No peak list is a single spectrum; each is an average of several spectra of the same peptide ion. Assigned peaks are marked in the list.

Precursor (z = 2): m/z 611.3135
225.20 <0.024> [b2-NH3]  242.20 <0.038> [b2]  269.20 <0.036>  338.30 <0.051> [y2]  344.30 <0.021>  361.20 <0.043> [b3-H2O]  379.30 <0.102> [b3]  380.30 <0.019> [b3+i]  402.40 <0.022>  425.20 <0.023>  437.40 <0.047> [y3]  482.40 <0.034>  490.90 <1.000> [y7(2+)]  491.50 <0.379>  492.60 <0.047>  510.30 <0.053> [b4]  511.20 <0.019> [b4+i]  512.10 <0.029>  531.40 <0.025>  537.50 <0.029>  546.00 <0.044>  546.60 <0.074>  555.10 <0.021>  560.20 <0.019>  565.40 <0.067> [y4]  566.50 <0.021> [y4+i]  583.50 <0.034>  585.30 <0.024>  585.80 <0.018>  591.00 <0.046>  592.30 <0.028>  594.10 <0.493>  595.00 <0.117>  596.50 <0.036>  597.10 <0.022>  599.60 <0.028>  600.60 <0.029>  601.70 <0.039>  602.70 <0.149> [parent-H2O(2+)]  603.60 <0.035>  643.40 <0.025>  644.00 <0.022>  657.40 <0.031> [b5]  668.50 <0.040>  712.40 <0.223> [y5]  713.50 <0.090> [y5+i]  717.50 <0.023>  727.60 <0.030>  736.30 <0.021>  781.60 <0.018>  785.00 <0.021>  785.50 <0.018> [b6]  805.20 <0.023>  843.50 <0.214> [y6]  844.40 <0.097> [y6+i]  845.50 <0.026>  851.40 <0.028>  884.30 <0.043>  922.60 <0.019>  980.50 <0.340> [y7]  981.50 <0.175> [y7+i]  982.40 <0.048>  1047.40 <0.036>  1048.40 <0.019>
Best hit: LQHMFQVYR
Conf.: 99%
Also possible: none in contention
Chemical formula: C56H84N16O13S
Monoisotopic mass: 1220.6124 Da
Intensity explained: 56%
Bonds covered: 6 of 8
Order not shown by the fragments: L1-Q2, Y8-R9

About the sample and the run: Species sampled: Rattus norvegicus. Peptides were fragmented with CID. Fragment m/z values are accurate only to about 0.5.